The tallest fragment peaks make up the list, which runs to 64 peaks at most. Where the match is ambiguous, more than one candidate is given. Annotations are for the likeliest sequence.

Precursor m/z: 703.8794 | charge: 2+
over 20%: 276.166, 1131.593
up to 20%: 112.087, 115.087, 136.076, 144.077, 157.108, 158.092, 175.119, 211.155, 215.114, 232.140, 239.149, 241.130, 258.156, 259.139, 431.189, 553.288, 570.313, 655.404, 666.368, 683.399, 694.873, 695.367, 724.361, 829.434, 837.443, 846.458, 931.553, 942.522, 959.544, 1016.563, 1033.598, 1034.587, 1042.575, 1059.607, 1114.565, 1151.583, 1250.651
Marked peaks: 276.17 is y_2, 1131.59 is b_9, 1114.57 is b_9-NH3, 175.12 is y_1, 695.37 is parent-NH3²⁺, 259.14 is y_2-NH3, 158.09 is y_1-NH3, 258.16 is y_2-H2O, 931.55 is a_7, 959.54 is b_7, 846.46 is b_6, 683.40 is b_5, 1151.58 is y_9, 157.11 is y_1-H2O, 1250.65 is y_10, 666.37 is b_5-NH3, 1016.56 is b_8, 553.29 is b_4-NH3, 829.43 is b_6-NH3, 112.09 is immonium R-NH3, 655.40 is a_5, 694.87 is parent-H2O²⁺, 837.44 is y_7, 570.31 is b_4, 239.15 is b_2-NH3, 942.52 is b_7-NH3, 431.19 is y_4-NH3, 724.36 is y_6, 136.08 is immonium Y
Sequence: RVWQLYIGDTR
Confidence: 99%
Mods: none | Molecular formula: C64H99N19O17 | Calculated monoisotopic mass: 1405.7466 Da | Cleavages seen: 9 of 10 | From protein: Glycine N-methyltransferase (GNMT, Q14749) | Protein positions: 29-39 | Taxon: Homo sapiens

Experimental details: The sample was obtained from Homo sapiens. Fragment ions were generated by HCD.